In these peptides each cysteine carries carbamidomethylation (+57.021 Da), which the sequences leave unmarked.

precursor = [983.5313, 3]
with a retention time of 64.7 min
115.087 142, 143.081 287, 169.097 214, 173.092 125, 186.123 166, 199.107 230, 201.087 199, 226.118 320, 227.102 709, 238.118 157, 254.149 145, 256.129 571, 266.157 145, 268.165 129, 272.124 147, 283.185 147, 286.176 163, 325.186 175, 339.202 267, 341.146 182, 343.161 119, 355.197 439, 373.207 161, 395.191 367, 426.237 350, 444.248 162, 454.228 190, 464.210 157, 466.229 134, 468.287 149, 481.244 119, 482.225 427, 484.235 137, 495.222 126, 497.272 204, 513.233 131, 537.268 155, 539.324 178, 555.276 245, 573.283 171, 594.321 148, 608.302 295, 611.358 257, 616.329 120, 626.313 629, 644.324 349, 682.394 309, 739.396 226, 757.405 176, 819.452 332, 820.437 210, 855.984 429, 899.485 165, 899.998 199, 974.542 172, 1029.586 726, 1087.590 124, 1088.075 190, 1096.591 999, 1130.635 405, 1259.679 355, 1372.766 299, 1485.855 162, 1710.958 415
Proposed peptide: AAESLTAIPEPASPQLLETPIHASQIQK[+8.0142] (0.99)
Modified residues: a heavy SILAC label on K28
Precursor error: -0.9 ppm
Intensity explained: 76%
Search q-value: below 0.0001
Protein: Mediator of DNA damage checkpoint protein 1 (MDC1, Q14676)
Location: 1763-1790
Taxon: Homo sapiens
Precursor neutral mass: 2947.572 Da
Residues the ladder does not order: S4-T6, P9-S13, P14-Q15, P20-I21, S24-I26, Q27-K28
Annotated peaks:
  115.087 a2
  143.081 b2
  169.097 int PA
  173.092 int TA
  199.107 int TP
  201.087 int AE
  226.118 int PQ
  227.102 int PE
  238.118 int PAS-H2O
  256.129 int PAS
  266.157 y2-NH3
  268.165 int LTA-H2O
  272.124 b3
  283.185 y2
  286.176 int LTA
  339.202 int PQL
  341.146 b4-H2O
  373.207 int SLTA
  395.191 int PEPA
  454.228 b5-H2O
  482.225 int PEPAS
  555.276 b6-H2O
  573.283 b6
  594.321 int PASPQL
  611.358 y5
  616.329 a7
  626.313 b7-H2O
  644.324 b7
  682.394 y6
  739.396 b8-H2O
  757.405 b8
  819.452 y7
  855.984 y15++
  974.542 y18-H2O++
  1029.586 y9
  1087.590 y20-H2O++
  1088.075 y20-NH3++
  1096.591 y20++
  1130.635 y10
  1259.679 y11
  1372.766 y12
  1485.855 y13
  1710.958 y15

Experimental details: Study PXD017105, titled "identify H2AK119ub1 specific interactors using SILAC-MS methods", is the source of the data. This one is from Homo sapiens. Conditions of this sample: strain: HEK293T; material: nuclear extract pull-down; extract: mononucleosome pull-down, in-gel digest; bait: H2AK119ub1 mononucleosome and unmodified H2A mononucleosome mixed. Enzymatic digestion was performed using trypsin. Acquisition: HCD on Q Exactive.